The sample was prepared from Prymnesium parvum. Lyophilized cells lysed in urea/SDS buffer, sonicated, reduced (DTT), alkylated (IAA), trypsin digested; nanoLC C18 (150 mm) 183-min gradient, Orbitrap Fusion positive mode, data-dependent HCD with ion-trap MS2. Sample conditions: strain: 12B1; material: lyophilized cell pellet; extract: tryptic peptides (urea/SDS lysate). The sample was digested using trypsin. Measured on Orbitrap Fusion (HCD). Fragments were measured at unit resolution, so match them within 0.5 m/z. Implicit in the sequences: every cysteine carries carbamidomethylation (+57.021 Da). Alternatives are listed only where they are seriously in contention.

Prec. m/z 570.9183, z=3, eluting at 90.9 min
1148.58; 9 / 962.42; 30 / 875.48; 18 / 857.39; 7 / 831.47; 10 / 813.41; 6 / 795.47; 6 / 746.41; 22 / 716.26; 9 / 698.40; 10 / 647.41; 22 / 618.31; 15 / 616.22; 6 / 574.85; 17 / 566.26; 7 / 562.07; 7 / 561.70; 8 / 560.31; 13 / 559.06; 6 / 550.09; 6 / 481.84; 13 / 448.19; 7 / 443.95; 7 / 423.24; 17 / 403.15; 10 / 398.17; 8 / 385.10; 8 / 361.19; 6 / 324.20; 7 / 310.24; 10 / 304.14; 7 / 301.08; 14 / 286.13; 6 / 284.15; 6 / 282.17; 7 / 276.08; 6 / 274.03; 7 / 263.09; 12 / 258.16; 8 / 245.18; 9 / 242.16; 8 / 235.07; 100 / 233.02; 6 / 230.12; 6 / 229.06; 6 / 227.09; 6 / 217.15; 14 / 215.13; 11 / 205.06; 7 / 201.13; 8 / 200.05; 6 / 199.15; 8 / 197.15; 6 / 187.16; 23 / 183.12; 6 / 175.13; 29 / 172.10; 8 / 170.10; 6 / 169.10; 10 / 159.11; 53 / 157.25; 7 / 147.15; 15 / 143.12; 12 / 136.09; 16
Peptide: DFNGEWSEVSHFTR (firm, 99%)
Calculated monoisotopic mass: 1709.7434 Da
Matched intensity: 50%
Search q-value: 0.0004
Organism: Prymnesium parvum
Annotation:
1148.58; 9 <y9> / 962.42; 30 <y8> / 875.48; 18 <y7> / 857.39; 7 <y7-H2O> / 831.47; 10 <?> / 813.41; 6 <?> / 795.47; 6 <?> / 746.41; 22 <y6> / 716.26; 9 <?> / 698.40; 10 <?> / 647.41; 22 <y5> / 618.31; 15 <?> / 616.22; 6 <?> / 574.85; 17 <y9^2> / 566.26; 7 <?> / 562.07; 7 <?> / 561.70; 8 <?> / 560.31; 13 <y4> / 559.06; 6 <?> / 550.09; 6 <?> / 481.84; 13 <y8^2> / 448.19; 7 <?> / 443.95; 7 <?> / 423.24; 17 <y3> / 403.15; 10 <?> / 398.17; 8 <?> / 385.10; 8 <?> / 361.19; 6 <?> / 324.20; 7 <y5^2> / 310.24; 10 <?> / 304.14; 7 <?> / 301.08; 14 <?> / 286.13; 6 <?> / 284.15; 6 <?> / 282.17; 7 <?> / 276.08; 6 <y2> / 274.03; 7 <?> / 263.09; 12 <b2> / 258.16; 8 <y2-H2O> / 245.18; 9 <b2-H2O> / 242.16; 8 <?> / 235.07; 100 <a2> / 233.02; 6 <?> / 230.12; 6 <?> / 229.06; 6 <?> / 227.09; 6 <?> / 217.15; 14 <?> / 215.13; 11 <?> / 205.06; 7 <?> / 201.13; 8 <?> / 200.05; 6 <?> / 199.15; 8 <?> / 197.15; 6 <?> / 187.16; 23 <?> / 183.12; 6 <?> / 175.13; 29 <y1> / 172.10; 8 <?> / 170.10; 6 <?> / 169.10; 10 <?> / 159.11; 53 <W immonium> / 157.25; 7 <?> / 147.15; 15 <?> / 143.12; 12 <?> / 136.09; 16 <?>